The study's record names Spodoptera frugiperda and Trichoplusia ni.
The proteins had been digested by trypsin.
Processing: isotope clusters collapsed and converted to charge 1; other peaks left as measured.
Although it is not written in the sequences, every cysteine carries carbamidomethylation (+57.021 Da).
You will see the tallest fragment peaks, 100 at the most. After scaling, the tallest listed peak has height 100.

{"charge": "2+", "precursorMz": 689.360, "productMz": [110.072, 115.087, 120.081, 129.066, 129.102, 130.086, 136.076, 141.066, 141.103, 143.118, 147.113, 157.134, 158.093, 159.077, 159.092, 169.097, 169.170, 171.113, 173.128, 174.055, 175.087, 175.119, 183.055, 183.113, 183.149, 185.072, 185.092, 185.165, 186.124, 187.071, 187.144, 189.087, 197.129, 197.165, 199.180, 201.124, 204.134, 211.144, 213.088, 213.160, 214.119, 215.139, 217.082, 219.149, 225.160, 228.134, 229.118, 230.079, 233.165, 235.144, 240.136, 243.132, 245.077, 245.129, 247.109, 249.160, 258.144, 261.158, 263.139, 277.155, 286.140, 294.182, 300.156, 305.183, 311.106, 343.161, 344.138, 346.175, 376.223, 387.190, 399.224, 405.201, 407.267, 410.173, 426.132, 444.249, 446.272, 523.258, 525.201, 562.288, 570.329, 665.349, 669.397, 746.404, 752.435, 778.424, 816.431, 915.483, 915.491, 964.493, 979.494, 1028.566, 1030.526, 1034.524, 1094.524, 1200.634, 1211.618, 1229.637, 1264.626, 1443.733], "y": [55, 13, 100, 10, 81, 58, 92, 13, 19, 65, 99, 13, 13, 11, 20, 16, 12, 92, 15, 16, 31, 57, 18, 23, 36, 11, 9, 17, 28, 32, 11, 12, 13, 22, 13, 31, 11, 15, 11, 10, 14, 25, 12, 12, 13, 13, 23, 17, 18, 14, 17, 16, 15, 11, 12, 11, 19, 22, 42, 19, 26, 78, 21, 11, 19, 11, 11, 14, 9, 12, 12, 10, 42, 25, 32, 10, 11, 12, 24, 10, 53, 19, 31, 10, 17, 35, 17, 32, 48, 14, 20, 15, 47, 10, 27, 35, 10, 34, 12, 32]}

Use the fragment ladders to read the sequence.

Precursor m/z = 689.360, charge = 2+, neutral mass = 1376.705 Da.

Stepping through the y ions from the C-terminus, beginning from water plus a proton (19.018):
y1 147.113: +128.095 = K
y2 294.182: +147.069 = F
y3 407.267: +113.085 = L/I
y4 570.329: +163.062 = Y
y5 669.397: +99.068 = V
y6 816.431: +147.034 = M(+15.99)
y7 979.494: +163.063 = Y
y8 1094.524: +115.030 = D
y10 1264.626: +170.102 = a gap consistent with A + V, or G + L/I
Beyond the last y ion, up to the whole peptide (MH+): 113.09 = L/I

b series read N-terminus first; origin at a proton (1.007):
b2 171.113: +170.106 = a gap consistent with A + V, or G + L/I
b4 399.224: +228.111 = a gap consistent with D + L/I, or E + V, or M + P
b5 562.288: +163.064 = Y

Joining the ladders at b 171.113 and y 1264.626: 57.02 = G
Joining the ladders at b 171.113 and y 1094.524: 113.08 = L/I

Result: IGLDYM(+15.99)VYLFK, 1376.705 Da (calculated). These steps cannot tell L from I.

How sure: 99%
Interpreted peaks: 120.081 = Imm-F, 147.113 = y_1, 136.076 = Imm-Y, 171.113 = b_2, 129.102 = y_1-18, 294.182 = y_2, 143.118 = a_2, 130.086 = y_1-17, 570.329 = y_4, 915.491 = y_7-64, 1030.526 = y_8-64, 407.267 = y_3, 1200.634 = y_10-64, 426.132 = internal DYM(+15.99), 669.397 = y_5, 1094.524 = y_8, 286.140 = internal GLD, 410.173 = internal YM(+15.99)V, 525.201 = internal DYM(+15.99)V, 979.494 = y_7, 277.155 = y_2-17, 752.435 = y_6-64, 816.431 = y_6, 523.258 = internal M(+15.99)VYL, 1264.626 = y_10, 399.224 = b_4, 562.288 = b_5, 376.223 = internal VYL